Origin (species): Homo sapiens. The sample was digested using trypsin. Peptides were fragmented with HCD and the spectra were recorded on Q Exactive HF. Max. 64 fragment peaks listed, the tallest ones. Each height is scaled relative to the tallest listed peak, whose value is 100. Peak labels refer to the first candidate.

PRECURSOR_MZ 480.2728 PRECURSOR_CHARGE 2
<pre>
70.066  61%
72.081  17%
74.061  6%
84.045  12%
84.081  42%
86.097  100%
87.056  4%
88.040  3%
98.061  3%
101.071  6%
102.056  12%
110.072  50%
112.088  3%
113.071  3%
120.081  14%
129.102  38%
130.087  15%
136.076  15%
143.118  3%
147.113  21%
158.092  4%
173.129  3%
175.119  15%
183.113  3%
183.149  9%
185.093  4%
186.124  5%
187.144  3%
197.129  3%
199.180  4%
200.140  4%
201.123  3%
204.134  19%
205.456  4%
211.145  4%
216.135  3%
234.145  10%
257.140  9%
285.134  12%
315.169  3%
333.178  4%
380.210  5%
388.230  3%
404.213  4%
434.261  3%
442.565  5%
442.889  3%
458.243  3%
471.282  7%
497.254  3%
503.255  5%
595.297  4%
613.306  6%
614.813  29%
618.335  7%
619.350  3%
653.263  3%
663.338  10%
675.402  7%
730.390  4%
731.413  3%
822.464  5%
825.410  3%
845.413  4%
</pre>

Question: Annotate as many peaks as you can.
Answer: 147.113 (y1), 234.145 (y2), 434.261 (y4), 675.402 (y6), 822.464 (y7), 285.134 (b2), 613.306 (b5), 129.102 (y1-H2O), 130.087 (y1-NH3), 216.135 (y2-H2O), 380.210 (b3-H2O), 595.297 (b5-H2O), 257.140 (a2), 84.045 (Imm-Q-NH3), 84.081 (Imm-K-NH3), 86.097 (Imm-L/I), 101.071 (Imm-Q), 110.072 (Imm-H), 120.081 (Imm-F)

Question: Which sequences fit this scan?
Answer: HFIQSLSK
Estimated confidence: confident, 99%
Also possible: none found

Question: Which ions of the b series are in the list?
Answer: b2 and b5.

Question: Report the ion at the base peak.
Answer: m/z 86.097 is labelled Imm-L/I, which refers to the immonium ion of leucine or isoleucine.

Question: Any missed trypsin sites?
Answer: No missed sites.